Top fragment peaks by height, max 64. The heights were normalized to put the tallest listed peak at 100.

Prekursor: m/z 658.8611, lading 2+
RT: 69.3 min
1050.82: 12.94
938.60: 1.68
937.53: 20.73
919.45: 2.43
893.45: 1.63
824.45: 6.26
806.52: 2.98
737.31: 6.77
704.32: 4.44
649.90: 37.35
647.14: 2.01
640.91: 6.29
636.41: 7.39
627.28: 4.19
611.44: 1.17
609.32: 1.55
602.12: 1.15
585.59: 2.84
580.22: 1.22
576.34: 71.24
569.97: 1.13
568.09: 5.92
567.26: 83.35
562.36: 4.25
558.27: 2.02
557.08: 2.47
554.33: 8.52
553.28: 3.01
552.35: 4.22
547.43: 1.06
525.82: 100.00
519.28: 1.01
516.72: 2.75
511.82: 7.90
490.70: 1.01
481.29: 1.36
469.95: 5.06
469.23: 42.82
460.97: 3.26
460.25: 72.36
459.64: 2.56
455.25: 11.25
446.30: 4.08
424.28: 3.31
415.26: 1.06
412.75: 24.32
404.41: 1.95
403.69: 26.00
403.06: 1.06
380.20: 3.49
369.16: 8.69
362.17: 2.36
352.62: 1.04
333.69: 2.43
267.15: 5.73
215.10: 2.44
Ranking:
1. [TMT6plex]-GHGAGGASILTF: confident, 99%
Formula: C56[13C]4H94N15[15N]O17; Theoretical neutral mass: 1315.7087 Da; Mass error: -0.8 ppm; Share of listed intensity explained: 60%; Bonds covered: 9 of 11; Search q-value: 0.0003; Precursor neutral mass: 1315.708 Da; Peptide ends: one end was not made by the enzyme; Order taken from the database: G1-H2, G6-A7
Assigned peaks: 267.15 y2 | 380.20 y3 | 424.28 b2 | 481.29 b3 | 552.35 b4 | 609.32 b5 | 737.31 b7 | 369.16 b7++ | 824.45 b8 | 412.75 b8++ | 937.53 b9 | 469.23 b9++ | 1050.82 b10 | 525.82 b10++ | 576.34 b11++ | 362.17 y3-H2O | 562.36 y5-H2O | 806.52 b8-H2O | 403.69 b8-H2O++ | 919.45 b9-H2O | 649.90 p-H2O++ | 938.60 b9 isotope

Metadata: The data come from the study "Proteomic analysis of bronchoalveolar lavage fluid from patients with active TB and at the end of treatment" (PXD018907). organism=Homo sapiens. Sample conditions: material: bronchoalveolar lavage fluid supernatant; mixed groups: active TB pretreatment and end of treatment in one TMT set; extract: albumin and IgG depleted, C18 StageTip fractionated peptides; fraction: fraction 5. The protease here was trypsin. Note that the data were acquired on Orbitrap Fusion Lumos with CID fragmentation. Expect fragment mass errors of up to 0.5 m/z.